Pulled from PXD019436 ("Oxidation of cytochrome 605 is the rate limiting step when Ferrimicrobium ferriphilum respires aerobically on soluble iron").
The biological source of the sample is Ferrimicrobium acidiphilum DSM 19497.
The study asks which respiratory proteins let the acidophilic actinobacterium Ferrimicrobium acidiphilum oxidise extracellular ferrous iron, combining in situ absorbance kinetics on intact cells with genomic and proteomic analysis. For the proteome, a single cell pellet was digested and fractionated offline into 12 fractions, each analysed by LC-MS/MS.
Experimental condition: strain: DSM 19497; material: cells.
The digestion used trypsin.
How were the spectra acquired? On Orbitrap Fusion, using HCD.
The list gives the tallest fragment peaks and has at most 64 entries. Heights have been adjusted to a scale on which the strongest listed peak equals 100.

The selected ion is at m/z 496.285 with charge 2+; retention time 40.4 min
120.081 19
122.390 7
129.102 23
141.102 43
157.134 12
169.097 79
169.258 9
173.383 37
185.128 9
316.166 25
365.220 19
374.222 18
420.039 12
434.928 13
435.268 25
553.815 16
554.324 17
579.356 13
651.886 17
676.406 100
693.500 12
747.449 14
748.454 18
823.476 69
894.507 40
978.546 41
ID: PAFPTLFAK
ID confidence: 0.99
Modified residues: none
Matched intensity: 61%
Backbone bonds with an ion: 5 of 8
Protein match: Ureidoglycolate lyase (FEAC_00460, A0A0D8FY25)
Location: 89-97
Organism: Ferrimicrobium acidiphilum
Precursor neutral mass: 990.555 Da
Marked peaks:
365.220	y(3)
579.356	y(5)
676.406	y(6)
823.476	y(7)
894.507	y(8)
169.097	b(2)
316.166	b(3)
129.102	y(1)-H2O
141.102	a(2)
120.081	imm(F)